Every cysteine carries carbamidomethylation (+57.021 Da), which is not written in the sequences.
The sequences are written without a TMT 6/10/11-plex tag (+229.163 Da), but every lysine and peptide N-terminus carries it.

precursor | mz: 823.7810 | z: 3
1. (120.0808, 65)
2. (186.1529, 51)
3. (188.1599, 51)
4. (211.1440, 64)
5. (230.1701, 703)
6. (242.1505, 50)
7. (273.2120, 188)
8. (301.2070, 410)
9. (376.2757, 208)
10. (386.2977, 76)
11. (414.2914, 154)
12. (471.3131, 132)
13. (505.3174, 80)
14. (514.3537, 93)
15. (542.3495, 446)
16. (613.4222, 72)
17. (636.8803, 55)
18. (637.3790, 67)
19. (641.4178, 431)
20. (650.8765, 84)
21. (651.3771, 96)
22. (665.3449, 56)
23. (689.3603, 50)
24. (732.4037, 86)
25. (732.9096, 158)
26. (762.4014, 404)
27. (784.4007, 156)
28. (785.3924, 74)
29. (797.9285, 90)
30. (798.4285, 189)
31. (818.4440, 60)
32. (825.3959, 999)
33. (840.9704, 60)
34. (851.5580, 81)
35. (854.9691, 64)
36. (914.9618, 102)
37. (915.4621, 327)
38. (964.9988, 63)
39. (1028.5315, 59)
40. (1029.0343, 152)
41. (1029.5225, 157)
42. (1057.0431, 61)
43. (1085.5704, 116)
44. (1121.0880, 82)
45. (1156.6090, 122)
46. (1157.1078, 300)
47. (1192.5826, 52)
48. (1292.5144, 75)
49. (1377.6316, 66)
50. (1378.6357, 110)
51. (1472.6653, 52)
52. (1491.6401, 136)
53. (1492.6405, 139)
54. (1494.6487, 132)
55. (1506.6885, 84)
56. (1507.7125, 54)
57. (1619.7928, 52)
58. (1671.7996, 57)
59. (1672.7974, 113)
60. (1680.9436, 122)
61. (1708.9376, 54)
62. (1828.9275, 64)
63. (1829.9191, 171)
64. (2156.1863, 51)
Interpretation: AIGAVPLIQGEYMIPCEK with a sodium ion in place of a proton (+21.982 Da); the site is not settled, probability 0.90
Protein: Cathepsin D (CTSD, P07339)
Residues: 314-331
Species: Homo sapiens
Neutral mass: 2468.321 Da
Explained peaks: 230.1701 intact tag, 242.1505 IGA internal, 273.2120 a1+, 301.2070 b1+, 376.2757 y1+, 386.2977 a2+, 414.2914 b2+, 471.3131 b3+, 505.3174 y2+, 514.3537 a4+, 542.3495 b4+, 613.4222 a5+, 641.4178 b5+, 665.3449 y3+, 762.4014 y4+, 851.5580 b7+, 914.9618 y13++, 1028.5315 y16++, 1377.6316 y9+, 1378.6357 y9+ isotope, 1828.9275 y13+

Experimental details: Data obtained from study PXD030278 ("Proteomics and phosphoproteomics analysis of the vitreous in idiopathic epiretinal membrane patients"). Organism: Homo sapiens. Experimental condition: material: vitreous humor. Protease: trypsin. Which instrument and fragmentation? Orbitrap Exploris 480 and HCD.